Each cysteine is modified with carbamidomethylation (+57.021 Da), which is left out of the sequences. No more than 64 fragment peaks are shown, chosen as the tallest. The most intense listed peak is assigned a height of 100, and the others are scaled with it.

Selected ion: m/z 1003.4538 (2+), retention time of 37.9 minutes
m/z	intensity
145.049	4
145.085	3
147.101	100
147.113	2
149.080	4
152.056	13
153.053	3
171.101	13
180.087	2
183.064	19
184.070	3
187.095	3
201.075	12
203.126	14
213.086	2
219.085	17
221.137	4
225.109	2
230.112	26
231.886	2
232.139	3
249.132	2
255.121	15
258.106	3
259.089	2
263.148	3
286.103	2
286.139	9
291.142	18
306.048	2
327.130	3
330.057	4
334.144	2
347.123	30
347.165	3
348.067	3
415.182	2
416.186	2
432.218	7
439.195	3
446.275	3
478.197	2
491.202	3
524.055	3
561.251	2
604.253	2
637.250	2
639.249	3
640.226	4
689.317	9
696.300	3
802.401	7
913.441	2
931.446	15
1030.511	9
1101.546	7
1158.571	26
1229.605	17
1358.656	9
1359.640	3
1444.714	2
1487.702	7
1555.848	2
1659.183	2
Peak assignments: y2+ +GR (232.139), y4+ +AE (432.218), y6+ +QE (689.317), y7+ +I (802.401), y8+ +E (931.446), y9+ +V (1030.511), y10+ +A (1101.546), y11+ +G (1158.571), y12+ +A (1229.605), y13+ +E (1358.656), y14+ +E (1487.702), y8-H2O+ (913.441), b3-H2O+ (286.103), int. EAG (258.106)
Ranking:
1. SSEGGTEEAGAVEIQEAEGR (prob. 99%)
Formula: C79H128N24O37 | Intensity explained: 24% | Bonds covered: 11 of 19

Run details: The sample material stems from Sus scrofa domesticus. Sample conditions: material: heart tissue (left ventricle); treatment: control (normobaric ventilation); extract: Triton X-100 soluble supernatant. Proteins were digested with trypsin. The measurements used Q Exactive as the mass spectrometer and HCD for fragmentation.